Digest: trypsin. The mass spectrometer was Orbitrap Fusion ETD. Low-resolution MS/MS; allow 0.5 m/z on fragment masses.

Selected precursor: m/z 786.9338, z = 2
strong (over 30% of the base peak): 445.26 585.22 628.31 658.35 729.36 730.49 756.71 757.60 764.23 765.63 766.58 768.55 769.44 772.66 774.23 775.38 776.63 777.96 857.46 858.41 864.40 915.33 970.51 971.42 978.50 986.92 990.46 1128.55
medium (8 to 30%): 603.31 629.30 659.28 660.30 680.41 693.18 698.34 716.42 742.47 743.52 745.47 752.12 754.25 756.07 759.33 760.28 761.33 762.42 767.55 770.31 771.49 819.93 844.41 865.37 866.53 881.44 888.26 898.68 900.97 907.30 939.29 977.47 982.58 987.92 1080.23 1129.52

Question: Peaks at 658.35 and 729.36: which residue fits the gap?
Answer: Here the gap is 71.01, a match for alanine (A) with its residue mass of 71.04.

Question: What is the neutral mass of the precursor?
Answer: Take the m/z, subtract 1.00728, multiply what remains by 2, and you get 1571.853 Da.

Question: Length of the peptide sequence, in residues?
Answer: Residues: 15.

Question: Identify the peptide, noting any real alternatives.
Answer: STVDSLLQANVGLQK
Est. probability: 0.99

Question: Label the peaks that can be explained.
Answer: {"y4": 445.26, "b6-H2O": 585.22, "b6": 603.31, "y6": 658.35, "y6 isotope": 659.28, "b7-H2O": 698.34, "b7": 716.42, "y7": 729.36, "y7 isotope": 730.49, "y14 2+": 743.52, "prec-H2O 2+": 777.96, "b8": 844.41, "y8": 857.46, "y8 isotope": 858.41, "y9": 970.51, "y9 isotope": 971.42, "b11": 1128.55, "b11 isotope": 1129.52}

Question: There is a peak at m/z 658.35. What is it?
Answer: The signal at m/z 658.35 corresponds to y6, namely the last 6 residues (NVGLQK), charge 1+.

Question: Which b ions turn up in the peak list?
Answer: b6, b7, b8 and b11.

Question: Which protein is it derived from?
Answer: Phospholipid-transporting ATPase ABCA1 (Abca1, P41233), residues 167 to 181.